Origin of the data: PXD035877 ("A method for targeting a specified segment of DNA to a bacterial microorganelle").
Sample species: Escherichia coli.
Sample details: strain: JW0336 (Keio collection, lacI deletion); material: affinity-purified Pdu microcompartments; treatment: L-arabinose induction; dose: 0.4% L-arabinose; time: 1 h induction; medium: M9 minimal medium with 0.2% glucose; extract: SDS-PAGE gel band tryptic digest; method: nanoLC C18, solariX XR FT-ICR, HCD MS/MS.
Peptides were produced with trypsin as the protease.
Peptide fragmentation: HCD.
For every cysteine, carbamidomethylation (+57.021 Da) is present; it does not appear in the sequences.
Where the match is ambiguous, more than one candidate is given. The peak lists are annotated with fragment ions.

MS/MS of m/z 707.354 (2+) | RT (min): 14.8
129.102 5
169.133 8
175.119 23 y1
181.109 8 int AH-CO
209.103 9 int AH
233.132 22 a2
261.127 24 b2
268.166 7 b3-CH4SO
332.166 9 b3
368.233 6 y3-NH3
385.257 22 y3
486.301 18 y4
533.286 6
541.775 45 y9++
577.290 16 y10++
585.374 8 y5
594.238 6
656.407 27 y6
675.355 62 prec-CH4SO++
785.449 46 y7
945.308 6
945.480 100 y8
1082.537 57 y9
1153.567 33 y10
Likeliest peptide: M(+15.99)LAHCEAVTPIR
How sure: 0.99
Molecular formula: C59H100N18O18S2
Theoretical neutral mass: 1412.6904 Da
Backbone bonds with an ion: 9 of 11
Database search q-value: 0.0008
Measured neutral mass: 1412.693 Da
Residues the ladder does not order: M1-L2, P10-I11